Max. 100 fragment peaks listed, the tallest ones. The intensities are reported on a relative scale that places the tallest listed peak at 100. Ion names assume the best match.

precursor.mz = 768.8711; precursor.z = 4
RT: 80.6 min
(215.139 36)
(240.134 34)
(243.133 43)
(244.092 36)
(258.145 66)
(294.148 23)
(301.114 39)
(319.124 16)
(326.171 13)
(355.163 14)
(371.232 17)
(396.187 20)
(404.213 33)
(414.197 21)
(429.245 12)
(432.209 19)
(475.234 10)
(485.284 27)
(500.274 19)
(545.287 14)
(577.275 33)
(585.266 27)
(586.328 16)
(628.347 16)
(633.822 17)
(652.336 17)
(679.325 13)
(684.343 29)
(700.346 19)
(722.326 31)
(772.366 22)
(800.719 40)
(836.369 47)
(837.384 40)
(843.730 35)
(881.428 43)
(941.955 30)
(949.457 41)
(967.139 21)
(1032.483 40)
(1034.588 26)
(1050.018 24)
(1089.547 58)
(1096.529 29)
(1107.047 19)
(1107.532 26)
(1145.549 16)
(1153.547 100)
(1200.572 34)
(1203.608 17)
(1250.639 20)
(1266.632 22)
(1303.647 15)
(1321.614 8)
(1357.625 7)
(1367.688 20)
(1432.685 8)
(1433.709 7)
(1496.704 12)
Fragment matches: int. TL (215.14), int. SGL-H2O (240.13), int. LE (243.13), b3-H2O (244.09), int. SGL (258.15), y2 (294.15), b4-H2O (301.11), b4 (319.12), int. SGLL (371.23), a5 (404.21), b5-H2O (414.20), b5 (432.21), y7++ (475.23), b6 (545.29), y9++ (577.28), y4 (585.27), y10++ (633.82), y11++ (684.34), y5 (722.33), y6 (836.37), y16++ (941.96), y7 (949.46), y9-CH4SO (1089.55), y8 (1096.53), y19++ (1107.05), y9 (1153.55), y10 (1266.63), y11 (1367.69), y12 (1496.70)
Possible identities:
1. SSSGLLEWDSKSDALETLGFLNHYQM[Oxidation]K (near certain)
Mods: oxidation on M26; Formula: C135H206N34O46S; Precursor mass error: +0.2 ppm; Share of listed intensity explained: 59%; Bond coverage: 15 of 26; Protein's organism: Mus musculus; Residues the ladder does not order: S1-G4, E7-W8, D9-K11, S12-L15, Y24-Q25, M26-K27

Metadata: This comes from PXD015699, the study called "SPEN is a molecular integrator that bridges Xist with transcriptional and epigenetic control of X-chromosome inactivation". The sample was sourced from Mus musculus. Sample conditions: material: nuclear extract; extract: GFP-trap immunoprecipitate. Proteins were digested with trypsin. Measured on Q Exactive HF-X (HCD).